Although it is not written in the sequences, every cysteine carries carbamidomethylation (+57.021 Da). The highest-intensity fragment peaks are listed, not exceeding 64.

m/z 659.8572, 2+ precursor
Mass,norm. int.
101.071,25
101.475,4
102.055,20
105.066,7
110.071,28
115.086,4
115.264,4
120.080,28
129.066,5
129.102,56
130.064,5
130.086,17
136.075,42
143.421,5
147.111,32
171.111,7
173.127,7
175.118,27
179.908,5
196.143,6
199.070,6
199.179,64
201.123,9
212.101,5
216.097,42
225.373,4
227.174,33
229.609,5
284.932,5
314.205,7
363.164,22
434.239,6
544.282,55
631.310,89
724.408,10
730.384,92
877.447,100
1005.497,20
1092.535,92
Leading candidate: ILSQFVSPNTGR
ID confidence: very high, 99%
Modified residues: none | Calculated mass: 1317.7041 Da | Explained intensity: 72% | Bonds covered: 7 of 11 | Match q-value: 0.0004 | Species: Mytilus edulis | Stretches of unproven order: P8-G11
Annotated peaks: y(8) 877.45 | y(7) 730.38 | y(10) 1092.54 | y(6) 631.31 | a(2) 199.18 | y(5) 544.28 | int SQ 216.10 | b(2) 227.17 | immonium F 120.08 | y(1) 175.12 | immonium Q 101.07 | int SQF 363.16 | y(9) 1005.50 | int LS 201.12 | int LS-CO 173.13 | b(3) 314.21 | int PN 212.10

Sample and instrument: Source organism: Mytilus edulis. Digested with trypsin. Source instrument: Q Exactive.